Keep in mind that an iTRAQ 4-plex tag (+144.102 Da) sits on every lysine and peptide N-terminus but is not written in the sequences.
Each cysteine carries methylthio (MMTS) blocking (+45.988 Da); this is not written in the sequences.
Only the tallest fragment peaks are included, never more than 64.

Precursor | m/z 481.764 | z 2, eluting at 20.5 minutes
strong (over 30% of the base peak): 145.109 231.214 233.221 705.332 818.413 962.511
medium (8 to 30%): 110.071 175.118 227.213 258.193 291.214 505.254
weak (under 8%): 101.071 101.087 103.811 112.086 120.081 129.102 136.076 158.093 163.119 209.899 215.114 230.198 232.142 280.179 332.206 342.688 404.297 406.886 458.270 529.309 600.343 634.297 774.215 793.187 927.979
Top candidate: LAEAAMGR
Match probability: 0.99
Monoisotopic mass: 961.5137 Da | Share of listed intensity explained: 43% | Backbone bonds with an ion: 7 of 7 | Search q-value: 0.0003 | Precursor neutral mass: 961.513 Da | Residues the ladder does not order: none
Peak labels: 175.118 = y1; 232.142 = y2; 505.254 = y5; 634.297 = y6; 705.332 = y7; 258.193 = b1; 458.270 = b3; 529.309 = b4; 600.343 = b5; 158.093 = y1-NH3; 215.114 = y2-NH3; 230.198 = a1; 962.511 = precursor; 112.086 = imm R-NH3; 145.109 = intact tag

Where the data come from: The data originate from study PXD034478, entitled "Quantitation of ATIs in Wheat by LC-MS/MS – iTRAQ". The study covers Triticum aestivum and Triticum turgidum subsp. durum. Flour extracted with 50% 1-propanol/Tris/DTT (total extractable protein), acetone precipitation, trypsin digestion, iTRAQ 4-plex labelling, high-pH RP fractionation into 12 fractions, nanoLC on PepMap C18 with Q Exactive HF DDA. Conditions of this sample: material: wholemeal flour (grain); extract: total extractable protein (50% 1-propanol, Tris-HCl, DTT), tryptic peptides; itraq mix: control cultivar (114, 116) and ATI-silenced line (115, 117). The proteins had been digested by trypsin. Instrument for these spectra: Q Exactive HF.